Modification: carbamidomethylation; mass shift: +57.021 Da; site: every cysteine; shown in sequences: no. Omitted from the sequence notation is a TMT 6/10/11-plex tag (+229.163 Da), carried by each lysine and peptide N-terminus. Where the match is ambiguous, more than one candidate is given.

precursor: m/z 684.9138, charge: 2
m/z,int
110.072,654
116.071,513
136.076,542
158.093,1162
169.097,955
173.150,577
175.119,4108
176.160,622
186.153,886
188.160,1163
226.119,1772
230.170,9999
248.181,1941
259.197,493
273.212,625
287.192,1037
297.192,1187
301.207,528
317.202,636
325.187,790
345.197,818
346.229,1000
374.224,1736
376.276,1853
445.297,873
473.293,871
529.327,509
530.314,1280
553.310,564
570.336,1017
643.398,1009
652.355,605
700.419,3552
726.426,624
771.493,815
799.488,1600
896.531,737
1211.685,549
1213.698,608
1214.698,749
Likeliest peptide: GSVGLGVPAGVAR
Estimated probability: 99%
Elemental formula: C57[13C]4H106N17[15N]O17
Calculated mass: 1367.8088 Da
Bonds covered: 8 of 12
Measured neutral mass: 1367.813 Da
Order not shown by the fragments: P8-A12
Assignments: y1-NH3 at 158.093, int(PA) at 169.097, y1 at 175.119, int(PAG) at 226.119, intact tag at 230.170, a1 at 259.197, b1 at 287.192, int(GVPA) at 325.187, a2 at 346.229, b2 at 374.224, a3 at 445.297, b3 at 473.293, b4 at 530.314, y6-NH3 at 553.310, y6 at 570.336, b5 at 643.398, b6 at 700.419, y8 at 726.426, a7 at 771.493, b7 at 799.488

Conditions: Sample organism: Emiliania huxleyi. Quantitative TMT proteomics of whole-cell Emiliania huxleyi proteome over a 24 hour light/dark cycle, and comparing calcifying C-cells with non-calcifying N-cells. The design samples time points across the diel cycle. Protein cleavage by trypsin. Acquired on Q Exactive HF with HCD.